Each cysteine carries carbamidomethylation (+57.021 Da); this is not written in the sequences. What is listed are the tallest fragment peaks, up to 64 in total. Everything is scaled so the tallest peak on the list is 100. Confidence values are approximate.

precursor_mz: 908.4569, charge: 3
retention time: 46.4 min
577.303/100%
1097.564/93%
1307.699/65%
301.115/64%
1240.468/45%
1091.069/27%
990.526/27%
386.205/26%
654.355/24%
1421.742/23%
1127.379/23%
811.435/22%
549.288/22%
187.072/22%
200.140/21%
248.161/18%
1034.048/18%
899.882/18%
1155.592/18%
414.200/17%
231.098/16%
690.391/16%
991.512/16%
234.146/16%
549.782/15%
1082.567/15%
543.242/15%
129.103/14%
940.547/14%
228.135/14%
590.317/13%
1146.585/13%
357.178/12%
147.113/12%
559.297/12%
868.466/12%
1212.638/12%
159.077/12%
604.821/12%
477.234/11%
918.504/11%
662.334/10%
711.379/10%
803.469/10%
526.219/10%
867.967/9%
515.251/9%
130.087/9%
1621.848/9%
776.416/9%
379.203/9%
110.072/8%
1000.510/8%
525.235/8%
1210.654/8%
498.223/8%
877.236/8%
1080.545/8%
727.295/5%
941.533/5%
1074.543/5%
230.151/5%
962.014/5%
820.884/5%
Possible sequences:
1) GENLENSGSTLSLNPLPSHSVLNESK (99%)
PTMs: none; Chemical formula: C114H187N33O44; Cleavages seen: 20 of 25; Protein: NEDD4-binding protein 2 (N4BP2, Q86UW6); Protein's organism: Homo sapiens; Measured neutral mass: 2722.349 Da; Order taken from the database: G1-E2, S12-L13, S18-H19, S20-V21, N23-E24
Annotation: y(10) at 1097.564 | y(12) at 1307.699 | b(3) at 301.115 | y(21)²⁺ at 1091.069 | y(19)²⁺ at 990.526 | a(4) at 386.205 | y(12)²⁺ at 654.355 | y(13) at 1421.742 | y(15)²⁺ at 811.435 | y(10)²⁺ at 549.288 | b(2) at 187.072 | int NL-CO at 200.140 | y(20)²⁺ at 1034.048 | y(22)²⁺ at 1155.592 | b(4) at 414.200 | y(2) at 234.146 | b(5) at 543.242 | y(1)-H2O at 129.103 | int NL at 228.135 | y(5) at 590.317 | y(22)-H2O²⁺ at 1146.585 | int ENL at 357.178 | y(1) at 147.113 | y(16)²⁺ M+1 at 868.466 | a(2) at 159.077 | y(4) at 477.234 | y(17)²⁺ at 918.504 | y(13)²⁺ at 711.379 | b(5)-NH3 at 526.219 | y(16)²⁺ at 867.967 | a(5) at 515.251 | y(1)-NH3 at 130.087 | y(15) at 1621.848 | y(7) at 776.416 | H immonium at 110.072 | y(9) at 1000.510 | b(5)-H2O at 525.235 | y(11) at 1210.654 | y(10)-NH3 at 1080.545 | b(7)-NH3 at 727.295 | y(18)²⁺ at 962.014

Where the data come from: organism=Homo sapiens. The data were collected using HCD fragmentation.